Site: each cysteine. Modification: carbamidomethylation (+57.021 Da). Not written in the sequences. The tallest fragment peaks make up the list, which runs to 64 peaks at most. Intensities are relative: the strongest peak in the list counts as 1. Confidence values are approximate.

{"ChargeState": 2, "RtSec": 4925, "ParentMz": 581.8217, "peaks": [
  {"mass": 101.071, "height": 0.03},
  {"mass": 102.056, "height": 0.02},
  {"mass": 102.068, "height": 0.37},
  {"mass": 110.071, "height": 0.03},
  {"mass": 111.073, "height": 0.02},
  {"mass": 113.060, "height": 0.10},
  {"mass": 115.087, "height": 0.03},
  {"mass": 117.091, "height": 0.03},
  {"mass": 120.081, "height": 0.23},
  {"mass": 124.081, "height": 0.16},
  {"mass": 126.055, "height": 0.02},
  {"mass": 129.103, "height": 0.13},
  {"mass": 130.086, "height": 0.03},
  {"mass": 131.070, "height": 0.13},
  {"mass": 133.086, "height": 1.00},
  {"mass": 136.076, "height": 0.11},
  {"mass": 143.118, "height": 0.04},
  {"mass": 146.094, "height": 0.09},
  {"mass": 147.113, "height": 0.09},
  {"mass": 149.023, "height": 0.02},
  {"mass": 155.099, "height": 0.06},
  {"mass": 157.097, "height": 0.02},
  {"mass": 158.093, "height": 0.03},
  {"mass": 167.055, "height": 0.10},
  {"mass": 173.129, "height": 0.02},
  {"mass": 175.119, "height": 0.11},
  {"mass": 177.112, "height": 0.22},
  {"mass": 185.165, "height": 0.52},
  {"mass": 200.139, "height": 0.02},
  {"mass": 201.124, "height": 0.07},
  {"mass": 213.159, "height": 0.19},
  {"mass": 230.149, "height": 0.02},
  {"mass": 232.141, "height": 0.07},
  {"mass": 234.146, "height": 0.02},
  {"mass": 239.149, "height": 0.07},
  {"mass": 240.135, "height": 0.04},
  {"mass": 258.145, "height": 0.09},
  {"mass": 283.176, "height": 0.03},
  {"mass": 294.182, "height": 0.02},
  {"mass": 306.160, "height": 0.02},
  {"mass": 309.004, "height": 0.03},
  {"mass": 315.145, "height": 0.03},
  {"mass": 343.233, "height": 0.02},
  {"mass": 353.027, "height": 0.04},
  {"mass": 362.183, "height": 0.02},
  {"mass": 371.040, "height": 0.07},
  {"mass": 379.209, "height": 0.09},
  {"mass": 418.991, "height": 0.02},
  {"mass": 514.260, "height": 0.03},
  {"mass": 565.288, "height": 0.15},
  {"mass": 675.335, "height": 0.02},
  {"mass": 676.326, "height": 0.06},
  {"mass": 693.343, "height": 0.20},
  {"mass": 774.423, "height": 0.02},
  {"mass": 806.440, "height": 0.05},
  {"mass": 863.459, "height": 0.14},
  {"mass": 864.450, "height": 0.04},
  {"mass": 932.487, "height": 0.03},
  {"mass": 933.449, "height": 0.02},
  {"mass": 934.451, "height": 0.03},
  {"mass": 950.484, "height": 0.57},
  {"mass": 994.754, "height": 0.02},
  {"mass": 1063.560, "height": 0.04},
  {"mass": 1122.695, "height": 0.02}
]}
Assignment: VLSGIQWFGR
Confidence: high
Modifications: none | Theoretical neutral mass: 1161.6295 Da | Backbone bonds with an ion: 9 of 9 | Precursor neutral mass: 1161.629 Da | Residues whose order the peaks leave open: none
Peak annotations: {"101.071": "Q immonium", "120.081": "F immonium", "158.093": "y1-NH3", "173.129": "internal LS-CO", "175.119": "y1", "185.165": "a2", "201.124": "internal LS", "213.159": "b2", "232.141": "y2", "240.135": "internal LSG-H2O", "258.145": "internal LSG", "315.145": "internal QW", "362.183": "y3-NH3", "379.209": "y3", "565.288": "y4", "676.326": "y5-NH3", "693.343": "y5", "806.440": "y6", "863.459": "y7", "933.449": "y8-NH3", "934.451": "y8-NH3 iso1", "950.484": "y8", "1063.560": "y9"}

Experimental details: The sample derives from Homo sapiens. Sample details: material: primary macrophages; treatment: influenza A virus infection (H3N2 Udorn); time: 6 h; extract: phosphopeptide enrichment (iron affinity); method: Q Exactive positive DDA top10 HCD, 110 min gradient. The spectra were recorded with HCD fragmentation.